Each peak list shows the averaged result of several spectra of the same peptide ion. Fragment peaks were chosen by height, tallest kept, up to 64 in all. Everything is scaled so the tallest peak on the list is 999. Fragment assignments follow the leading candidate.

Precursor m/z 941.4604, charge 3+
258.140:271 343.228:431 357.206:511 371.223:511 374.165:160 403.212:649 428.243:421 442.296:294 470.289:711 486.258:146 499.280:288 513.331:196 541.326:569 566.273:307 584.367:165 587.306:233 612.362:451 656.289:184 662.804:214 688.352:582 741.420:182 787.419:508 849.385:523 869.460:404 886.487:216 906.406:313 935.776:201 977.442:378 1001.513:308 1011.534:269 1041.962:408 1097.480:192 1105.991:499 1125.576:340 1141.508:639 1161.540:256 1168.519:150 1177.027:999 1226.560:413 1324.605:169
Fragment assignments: y4 (486.258), y5 (587.306), y6 (688.352), y7 (787.419), y8 (886.487), y9 (1001.513), y10 (1161.540), y11 (1324.605), y11^2 (662.804), y14^2 (849.385), y15^2 (906.406), y17^2 (977.442), y18^2 (1041.962), y19^2 (1105.991), y20^2 (1141.508), y21^2 (1177.027), y22^2 (1226.560), b3 (258.140), b4 (371.223), b5 (470.289), b6 (541.326), b7 (612.362), b9 (869.460), b11 (1011.534), b12 (1125.576), y19-NH3^2 (1097.480), y21-NH3^2 (1168.519), a4 (343.228), a5 (442.296), a6 (513.331), a7 (584.367), precursor-NH3^3 (935.776), internal SGLV (357.206), internal PFE (374.165), internal VTTT (403.212)
Candidates, best first: {"ISGLVAAQEAANPFEYC[Carbamidomethyl]DVVTTTTHK": "high, 99%"}
Mods: carbamidomethylation on C17 | Theoretical neutral mass: 2821.3593 Da | Matched intensity: 91%

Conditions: The sample material stems from Zea mays. The data were collected using CID fragmentation.